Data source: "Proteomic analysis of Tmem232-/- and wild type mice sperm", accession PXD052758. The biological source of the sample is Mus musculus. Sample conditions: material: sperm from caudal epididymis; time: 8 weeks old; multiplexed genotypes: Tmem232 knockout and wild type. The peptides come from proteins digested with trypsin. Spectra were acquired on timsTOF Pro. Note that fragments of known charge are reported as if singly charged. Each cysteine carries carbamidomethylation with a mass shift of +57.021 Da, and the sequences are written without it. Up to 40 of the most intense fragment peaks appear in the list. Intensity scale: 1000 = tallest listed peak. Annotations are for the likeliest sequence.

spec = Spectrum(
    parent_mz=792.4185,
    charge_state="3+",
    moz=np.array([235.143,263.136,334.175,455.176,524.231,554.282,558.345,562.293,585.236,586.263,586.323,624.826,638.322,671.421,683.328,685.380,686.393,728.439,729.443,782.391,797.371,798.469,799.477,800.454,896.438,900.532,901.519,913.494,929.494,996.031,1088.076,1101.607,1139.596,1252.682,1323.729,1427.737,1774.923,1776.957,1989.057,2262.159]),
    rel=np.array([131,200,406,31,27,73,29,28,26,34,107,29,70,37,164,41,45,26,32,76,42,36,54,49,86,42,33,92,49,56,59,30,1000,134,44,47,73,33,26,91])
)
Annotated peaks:
558.345 y5
671.421 y6 +I
728.439 y7 +G
799.477 y8 +A
900.532 y9 +T
1427.737 y14
1774.923 y17 +FVT
1989.057 y19 +TI
1088.076 y21^2+ +GE
2262.159 y22 +S
Plausible peptides: {"ISGETIFVTAPHEATAGIIGVNR with a sodium ion in place of a proton (+21.982 Da) (unlocalised)": "40%", "none of these": "60%"}